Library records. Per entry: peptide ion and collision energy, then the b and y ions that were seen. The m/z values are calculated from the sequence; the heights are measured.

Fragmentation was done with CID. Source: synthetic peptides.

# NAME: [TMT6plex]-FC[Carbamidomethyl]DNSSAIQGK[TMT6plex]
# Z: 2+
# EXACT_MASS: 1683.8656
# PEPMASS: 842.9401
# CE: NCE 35
• 376.276 : 9 = y1
• 377.239 : 10 = b1
• 433.297 : 26 = y2
• 537.269 : 8 = b2
• 561.356 : 32 = y3
• 652.296 : 100 = b3
• 674.440 : 16 = y4
• 745.477 : 13 = y5
• 766.339 : 12 = b4
• 832.509 : 8 = y6
• 853.371 : 6 = b5
• 919.541 : 12 = y7
• 940.403 : 10 = b6
• 1011.440 : 21 = b7
• 1033.584 : 82 = y8
• 1124.524 : 28 = b8
• 1148.611 : 9 = y9
• 1252.583 : 22 = b9
• 1308.641 : 18 = y10
• 1309.604 : 12 = b10

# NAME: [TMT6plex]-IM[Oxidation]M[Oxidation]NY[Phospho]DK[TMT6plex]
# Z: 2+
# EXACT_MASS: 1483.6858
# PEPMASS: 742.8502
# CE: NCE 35
• 343.254 : 28 = b1
• 376.276 : 100 = y1
• 490.290 : 11 = b2
• 491.303 : 6 = y2
• 571.727 : 2 = y6(2+)
• 637.325 : 4 = b3
• 734.332 : 27 = y3
• 751.368 : 1 = b4
• 848.375 : 11 = y4
• 994.398 : 3 = b5
• 995.411 : 8 = y5
• 1109.425 : 56 = b6
• 1142.446 : 14 = y6

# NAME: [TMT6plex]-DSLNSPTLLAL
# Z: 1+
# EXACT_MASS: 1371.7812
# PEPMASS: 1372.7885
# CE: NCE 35
• 432.229 : 3 = b2
• 545.313 : 5 = b3
• 627.408 : 1 = y6
• 659.356 : 18 = b4
• 746.388 : 32 = b5
• 843.441 : 2 = b6
• 944.489 : 22 = b7
• 1028.599 : 1 = y10
• 1057.573 : 62 = b8
• 1170.657 : 100 = b9
• 1241.694 : 79 = b10

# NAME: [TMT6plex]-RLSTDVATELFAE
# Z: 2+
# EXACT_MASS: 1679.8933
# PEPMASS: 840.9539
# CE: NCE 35
• 366.166 : 2 = y3
• 386.271 : 1 = b1
• 451.269 : 2 = b6(2+)
• 486.787 : 3 = b7(2+)
• 499.355 : 1 = b2
• 537.311 : 3 = b8(2+)
• 586.387 : 2 = b3
• 601.833 : 62 = b9(2+)
• 658.375 : 87 = b10(2+)
• 687.435 : 2 = b4
• 709.340 : 5 = y6
• 731.909 : 100 = b11(2+)
• 767.427 : 59 = b12(2+)
• 780.377 : 2 = y7
• 802.462 : 43 = b5
• 879.446 : 7 = y8
• 901.530 : 5 = b6
• 972.568 : 6 = b7
• 1073.615 : 3 = b8
• 1202.658 : 11 = b9
• 1315.742 : 12 = b10
• 1462.810 : 4 = b11